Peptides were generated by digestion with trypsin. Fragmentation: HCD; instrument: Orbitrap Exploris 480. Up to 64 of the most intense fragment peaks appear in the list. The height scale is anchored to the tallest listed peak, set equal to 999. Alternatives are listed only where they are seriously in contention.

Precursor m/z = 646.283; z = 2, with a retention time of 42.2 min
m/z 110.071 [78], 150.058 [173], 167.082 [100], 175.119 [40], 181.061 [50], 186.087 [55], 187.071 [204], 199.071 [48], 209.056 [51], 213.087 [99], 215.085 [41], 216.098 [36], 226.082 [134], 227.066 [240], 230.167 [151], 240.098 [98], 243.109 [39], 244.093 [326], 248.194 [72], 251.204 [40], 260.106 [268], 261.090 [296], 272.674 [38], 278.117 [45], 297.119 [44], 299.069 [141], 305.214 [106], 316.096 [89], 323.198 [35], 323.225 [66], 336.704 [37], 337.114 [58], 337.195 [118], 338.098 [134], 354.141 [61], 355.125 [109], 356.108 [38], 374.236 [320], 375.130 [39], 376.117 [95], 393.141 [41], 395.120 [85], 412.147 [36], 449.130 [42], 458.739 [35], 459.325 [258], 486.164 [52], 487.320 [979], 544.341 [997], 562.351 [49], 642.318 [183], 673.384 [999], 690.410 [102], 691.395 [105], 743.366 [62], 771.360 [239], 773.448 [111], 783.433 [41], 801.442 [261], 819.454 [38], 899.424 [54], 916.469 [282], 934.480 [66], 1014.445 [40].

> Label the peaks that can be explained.
y1 +M at 150.058 | y2 +Q at 278.117 | y3 +D at 393.141 | b3 +[+304.2071]-S[+79.9663]LG at 642.318 | b4 +E at 771.360 | b5 +Q at 899.424 | b6 +D at 1014.445 | y2-H2O at 260.106 | y2-NH3 at 261.090 | y3-H2O at 375.130 | y3-NH3 at 376.117 | b2-H3PO4 at 487.320 | b3-H3PO4 at 544.341 | b4-H3PO4 at 673.384 | b5-H3PO4 at 801.442 | b6-H3PO4 at 916.469 | a4 at 743.366 | GE internal at 187.071 | QD-CO internal at 216.098 | QD internal at 244.093 | tag ion at 305.214

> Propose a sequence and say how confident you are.
[+304.2071]-S[+79.9663]LGEQDQM
Chance of being right: 0.99

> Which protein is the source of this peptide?
Nestin (NES, P48681), residues 768 to 775.

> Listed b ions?
b3, b4, b5 and b6.